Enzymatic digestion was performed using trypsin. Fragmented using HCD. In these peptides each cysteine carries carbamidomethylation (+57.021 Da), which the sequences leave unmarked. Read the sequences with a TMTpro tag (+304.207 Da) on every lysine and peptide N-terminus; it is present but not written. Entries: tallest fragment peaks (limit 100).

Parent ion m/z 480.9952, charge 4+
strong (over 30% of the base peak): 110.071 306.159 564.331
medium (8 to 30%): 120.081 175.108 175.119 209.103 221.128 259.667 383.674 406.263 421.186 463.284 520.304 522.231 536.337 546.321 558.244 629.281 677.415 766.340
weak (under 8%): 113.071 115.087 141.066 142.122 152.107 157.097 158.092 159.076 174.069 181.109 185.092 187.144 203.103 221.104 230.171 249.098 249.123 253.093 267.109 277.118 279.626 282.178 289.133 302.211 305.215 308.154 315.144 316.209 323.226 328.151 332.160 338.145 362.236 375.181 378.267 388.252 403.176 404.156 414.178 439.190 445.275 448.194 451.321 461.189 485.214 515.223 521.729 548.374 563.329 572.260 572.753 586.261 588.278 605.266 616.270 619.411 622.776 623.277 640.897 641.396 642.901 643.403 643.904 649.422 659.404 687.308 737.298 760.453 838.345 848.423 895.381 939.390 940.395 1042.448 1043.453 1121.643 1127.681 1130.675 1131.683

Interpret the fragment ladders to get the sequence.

Since the precursor at m/z 480.9952 has charge 4+, its neutral mass is 1919.952 Da.

y series read C-terminus first; origin at water plus a proton (19.018):
y1 175.119: +156.101 = R
y2 306.159: +131.040 = M
y3 421.186: +115.027 = a mass that would fit D
y4 558.244: +137.058 = H
y5 629.281: +71.037 = A
y6 766.340: +137.059 = H
y7 895.381: +129.041 = E
y8 1042.448: +147.067 = F
Interval from the last y ion to the full peptide (MH+): 878.51 = a gap, not read here

b series, N-terminal end first, starting from the mass of a proton (1.007):
b1 406.263: +405.256 = T with the terminal +304.21
b2 463.284: +57.021 = G
b3 564.331: +101.047 = T
b4 677.415: +113.084 = L/I

Between the cleavages of b 677.415 and y 1042.448, by the precursor mass: 202.10 = a mass that would fit T + T

Putting the steps together: TGTL(202.10 Da)FEHAH(115.027 Da)MR. This is not a full sequence. I and L are not distinguished.

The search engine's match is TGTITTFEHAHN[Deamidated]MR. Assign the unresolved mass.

TT accounts for the 202.10 gap (calc. 202.095).
N[Deamidated] accounts for the 115.027 gap (calc. 115.027).
Calculated mass 1919.948 Da; observed 1919.952 Da.

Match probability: 0.99
Marked peaks: [(110.071, "imm. H"), (120.081, "imm. F"), (141.066, "internal GT-H2O"), (158.092, "y(1)-NH3"), (159.076, "internal GT"), (175.108, "internal TT-CO"), (175.119, "y(1)"), (181.109, "internal HA-CO"), (185.092, "internal TT-H2O"), (203.103, "internal TT"), (209.103, "internal HA"), (221.128, "internal TF-CO"), (249.098, "internal EH-H2O"), (249.123, "internal TF"), (253.093, "internal HN[Deamidated]"), (267.109, "internal EH"), (277.118, "internal FE"), (279.626, "y(4)++"), (289.133, "y(2)-NH3"), (305.215, "intact tag"), (306.159, "y(2)"), (315.144, "y(5)++"), (338.145, "internal EHA"), (378.267, "a(1)"), (383.674, "y(6)++"), (403.176, "y(3)-H2O"), (404.156, "y(3)-NH3"), (406.263, "b(1)"), (414.178, "internal FEH"), (421.186, "y(3)"), (439.190, "y(7)-H2O++"), (445.275, "b(2)-H2O"), (448.194, "y(7)++"), (461.189, "internal HAHN[Deamidated]"), (463.284, "b(2)"), (485.214, "internal FEHA"), (515.223, "internal TFEH"), (521.729, "y(8)++"), (522.231, "y(8)++ 13C"), (536.337, "a(3)"), (546.321, "b(3)-H2O"), (558.244, "y(4)"), (564.331, "b(3)"), (622.776, "y(10)++"), (629.281, "y(5)"), (649.422, "a(4)"), (659.404, "b(4)-H2O"), (677.415, "b(4)"), (760.453, "b(5)-H2O"), (766.340, "y(6)"), (895.381, "y(7)"), (1042.448, "y(8)")]